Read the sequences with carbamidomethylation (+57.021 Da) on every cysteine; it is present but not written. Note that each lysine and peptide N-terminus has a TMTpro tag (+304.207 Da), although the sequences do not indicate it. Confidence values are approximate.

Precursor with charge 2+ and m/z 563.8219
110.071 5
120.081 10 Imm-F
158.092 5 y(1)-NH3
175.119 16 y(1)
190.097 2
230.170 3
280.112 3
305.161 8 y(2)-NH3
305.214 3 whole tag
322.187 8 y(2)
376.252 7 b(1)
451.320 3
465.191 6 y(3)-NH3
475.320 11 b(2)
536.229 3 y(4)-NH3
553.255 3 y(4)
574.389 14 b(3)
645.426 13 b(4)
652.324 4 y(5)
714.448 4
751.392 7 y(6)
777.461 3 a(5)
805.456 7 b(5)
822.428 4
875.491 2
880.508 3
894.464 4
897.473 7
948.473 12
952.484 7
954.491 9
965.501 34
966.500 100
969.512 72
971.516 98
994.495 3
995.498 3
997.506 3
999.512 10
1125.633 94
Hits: {"AVVACFR": "99%"}
Elemental formula: C44[13C]7H84N12[15N]2O12S
Precursor error: +0.3 ppm
Matched intensity: 21%
Cleavages seen: 6 of 6
Stretches of unproven order: none

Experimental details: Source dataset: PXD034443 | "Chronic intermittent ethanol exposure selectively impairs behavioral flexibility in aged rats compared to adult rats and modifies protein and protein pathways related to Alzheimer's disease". organism=Rattus norvegicus. Sample conditions: material: hippocampus; time: young adult (8 weeks old at start); tmt mix: ethanol gavage and water gavage rats; fraction: 10. The enzyme used for digestion was trypsin. Acquired on Q Exactive HF.